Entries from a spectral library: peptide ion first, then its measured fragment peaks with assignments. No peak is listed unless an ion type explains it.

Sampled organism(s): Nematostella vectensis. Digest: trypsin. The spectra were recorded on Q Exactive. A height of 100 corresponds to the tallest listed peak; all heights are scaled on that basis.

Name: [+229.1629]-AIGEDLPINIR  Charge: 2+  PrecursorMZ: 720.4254
{102.055, 6%} (immonium E)
{112.087, 14%} (immonium R-NH3)
{158.092, 10%} (y1-NH3)
{175.118, 53%} (y1)
{183.149, 8%} (int(LP-CO))
{200.138, 8%} (int(IN-CO))
{211.143, 8%} (int(LP))
{228.134, 7%} (int(IN))
{230.169, 70%} (cleaved tag)
{271.176, 6%} (y2-NH3)
{273.211, 22%} (a1)
{288.202, 8%} (y2)
{301.206, 56%} (b1)
{385.220, 10%} (y3-NH3)
{386.295, 14%} (a2)
{414.291, 22%} (b2)
{415.181, 4%} (int(IGED))
{438.270, 7%} (int(LPIN))
{471.311, 4%} (b3)
{595.353, 13%} (y5-NH3)
{600.355, 7%} (b4)
{612.380, 16%} (y5)
{711.420, 5%} (p-H2O++)
{715.379, 86%} (b5)
{725.464, 100%} (y6)
{828.465, 48%} (b6)
{840.492, 15%} (y7)
{925.514, 4%} (b7)
{1026.554, 33%} (y9)
{1038.594, 10%} (b8)
{1139.635, 23%} (y10)
{1152.642, 9%} (b9)
Est. probability: 0.99

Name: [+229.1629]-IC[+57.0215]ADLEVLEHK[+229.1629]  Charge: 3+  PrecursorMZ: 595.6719
{102.055, 27%} (immonium E)
{110.071, 27%} (immonium H)
{133.042, 1%} (immonium C(cam))
{185.164, 4%} (int(VL-CO))
{187.071, 3%} (int(AD))
{201.123, 3%} (int(DL-CO))
{213.159, 3%} (int(VL))
{215.138, 3%} (int(LE-CO))
{229.117, 2%} (int(DL))
{230.169, 30%} (cleaved tag)
{243.133, 7%} (int(LE))
{249.097, 4%} (int(EH-H2O))
{267.108, 4%} (int(EH))
{315.258, 3%} (a1)
{342.201, 1%} (int(LEV))
{343.253, 8%} (b1)
{347.100, 3%} (int(C[+57.0215]AD))
{359.247, 1%} (y1-NH3)
{376.274, 52%} (y1)
{380.191, 1%} (int(LEH))
{495.322, 4%} (y2-H2O)
{503.283, 10%} (b2)
{513.333, 100%} (y2)
{546.326, 2%} (a3)
{574.320, 9%} (b3)
{624.364, 27%} (y3-H2O)
{642.375, 35%} (y3)
{689.346, 66%} (b4)
{755.458, 28%} (y4)
{774.434, 2%} (a5)
{802.429, 34%} (b5)
{854.526, 9%} (y5)
{903.477, 8%} (a6)
{931.472, 75%} (b6)
{965.555, 1%} (y6-H2O)
{983.569, 3%} (y6)
{1002.546, 3%} (a7)
{1030.540, 23%} (b7)
{1096.653, 2%} (y7)
{1143.623, 5%} (b8)
{1272.667, 4%} (b9)
Est. probability: 0.99

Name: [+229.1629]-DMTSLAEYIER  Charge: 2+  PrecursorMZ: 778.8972
{102.055, 15%} (immonium E)
{112.087, 9%} (immonium R-NH3)
{136.075, 62%} (immonium Y)
{158.092, 10%} (y1-NH3)
{175.118, 100%} (y1)
{201.086, 6%} (int(AE))
{215.138, 14%} (int(IE-CO))
{230.169, 64%} (cleaved tag)
{243.132, 5%} (int(IE))
{287.133, 9%} (y2-NH3)
{304.160, 8%} (y2)
{314.169, 4%} (int(LAE))
{345.196, 55%} (b1)
{364.148, 5%} (int(AEY))
{400.217, 6%} (y3-NH3)
{417.244, 7%} (y3)
{448.240, 8%} (a2)
{476.235, 18%} (b2)
{577.283, 11%} (b3)
{580.306, 33%} (y4)
{636.321, 4%} (a4)
{646.304, 5%} (b4-H2O)
{664.313, 28%} (b4)
{709.345, 7%} (y5)
{759.385, 6%} (b5-H2O)
{769.886, 10%} (p-H2O++)
{848.431, 27%} (b6)
{893.465, 9%} (y7)
{949.475, 6%} (a7)
{977.477, 66%} (b7)
{980.499, 12%} (y8)
{1081.547, 18%} (y9)
{1140.536, 32%} (b8)
{1212.587, 40%} (y10)
{1382.652, 10%} (b10)
Est. probability: 0.99

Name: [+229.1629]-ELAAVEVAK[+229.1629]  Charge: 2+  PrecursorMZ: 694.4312
{102.055, 2%} (immonium E)
{143.117, 1%} (int(AV-CO))
{157.133, 1%} (int(LA-CO))
{171.112, 2%} (int(AV))
{185.127, 2%} (int(LA))
{201.123, 1%} (int(VE-CO))
{229.117, 3%} (int(VE))
{230.169, 100%} (cleaved tag)
{242.149, 2%} (int(AAV))
{256.164, 3%} (int(LAA))
{300.154, 3%} (int(AVE))
{331.216, 33%} (a1)
{355.232, 1%} (int(LAAV))
{359.211, 96%} (b1)
{371.191, 3%} (int(AAVE))
{376.274, 53%} (y1)
{399.223, 1%} (int(AVEV))
{444.300, 17%} (a2)
{447.311, 55%} (y2)
{472.295, 55%} (b2)
{543.332, 66%} (b3)
{546.379, 38%} (y3)
{586.374, 7%} (a4)
{614.368, 71%} (b4)
{657.410, 6%} (y4-H2O)
{675.421, 44%} (y4)
{713.437, 43%} (b5)
{774.489, 29%} (y5)
{814.483, 5%} (a6)
{842.479, 58%} (b6)
{845.526, 34%} (y6)
{913.550, 3%} (a7)
{916.563, 30%} (y7)
{941.546, 29%} (b7)
{1012.584, 14%} (b8)
{1029.646, 23%} (y8)
Est. probability: 0.99

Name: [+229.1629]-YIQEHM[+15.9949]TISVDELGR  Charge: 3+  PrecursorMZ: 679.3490
{101.071, 2%} (immonium Q)
{102.055, 6%} (immonium E)
{110.071, 100%} (immonium H)
{111.073, 5%} (immonium H M+1)
{112.087, 4%} (immonium R-NH3)
{136.075, 4%} (immonium Y)
{158.092, 5%} (y1-NH3)
{175.118, 15%} (y1)
{187.143, 2%} (int(TI-CO))
{215.113, 4%} (y2-NH3)
{215.138, 2%} (int(TI))
{230.169, 17%} (cleaved tag)
{232.139, 4%} (y2)
{239.113, 3%} (int(EH-CO))
{245.076, 4%} (int(DE))
{249.098, 2%} (int(EH-H2O))
{267.108, 4%} (int(EH))
{285.100, 2%} (int(HM[+15.9949]))
{302.133, 2%} (int(SVD))
{328.195, 2%} (y3-NH3)
{344.144, 1%} (int(VDE))
{345.223, 11%} (y3)
{358.159, 2%} (int(DEL))
{365.237, 4%} (a1)
{393.232, 11%} (b1)
{431.176, 2%} (int(SVDE))
{456.255, 2%} (y4-H2O)
{474.266, 18%} (y4)
{478.320, 3%} (a2)
{506.315, 13%} (b2)
{589.292, 7%} (y5)
{606.380, 2%} (a3)
{634.374, 22%} (b3)
{688.360, 7%} (y6)
{735.421, 9%} (a4)
{746.388, 2%} (b4-NH3)
{763.415, 48%} (b4)
{775.391, 31%} (y7)
{872.480, 25%} (a5)
{882.459, 1%} (b5-H2O)
{888.475, 16%} (y8)
{900.474, 46%} (b5)
{971.513, 4%} (y9-H2O)
{983.510, 15%} (b6-CH4SO)
{989.521, 22%} (y9)
{1047.509, 9%} (b6)
{1072.558, 18%} (y10-CH4SO)
{1084.557, 7%} (b7-CH4SO)
{1130.546, 6%} (b7-H2O)
{1136.558, 2%} (y10)
{1148.557, 3%} (b7)
{1209.611, 3%} (y11-CH4SO)
{1498.764, 2%} (b11-CH4SO)
Est. probability: 0.99